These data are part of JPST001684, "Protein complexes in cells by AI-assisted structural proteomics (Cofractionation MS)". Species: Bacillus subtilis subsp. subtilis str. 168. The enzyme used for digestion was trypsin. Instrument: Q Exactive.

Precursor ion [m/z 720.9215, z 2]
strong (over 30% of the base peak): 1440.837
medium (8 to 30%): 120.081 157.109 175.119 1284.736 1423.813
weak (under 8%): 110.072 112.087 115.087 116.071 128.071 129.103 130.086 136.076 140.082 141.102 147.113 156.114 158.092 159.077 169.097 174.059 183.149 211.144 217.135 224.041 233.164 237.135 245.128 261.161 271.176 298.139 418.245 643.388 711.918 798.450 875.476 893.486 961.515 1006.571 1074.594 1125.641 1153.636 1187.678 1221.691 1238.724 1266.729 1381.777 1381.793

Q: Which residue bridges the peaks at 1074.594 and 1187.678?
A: The difference is 113.084, which corresponds to leucine or isoleucine (L/I), residue mass 113.084.

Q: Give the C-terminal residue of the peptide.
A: R = arginine.

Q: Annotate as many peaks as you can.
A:
y1 +R	175.119
y6	798.450
y7 +Y	961.515
y8 +L	1074.594
y9 +L	1187.678
y10 +P	1284.736
b5	643.388
b7 +YS	893.486
b8 +L	1006.571
b9 +F	1153.636
b10 +L	1266.729
y1-H2O	157.109
y1-NH3	158.092
y2-NH3	271.176
y3-NH3	418.245
b2-NH3	237.135
b7-H2O	875.476
a9	1125.641
a10	1238.724
precursor-H2O 2+	711.918
precursor	1440.837
immonium R-NH3	112.087
immonium F	120.081
immonium Y	136.076

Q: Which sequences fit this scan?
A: RPLLYYSLFLR
ID confidence: very strong

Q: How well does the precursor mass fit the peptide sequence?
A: theoretical_mz=720.9217; error=-0.3 ppm.

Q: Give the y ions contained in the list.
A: y1, y6, y7, y8, y9 and y10.

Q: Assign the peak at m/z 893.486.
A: At m/z 893.486: b7, corresponding to the first 7 residues (RPLLYYS), charge 1+.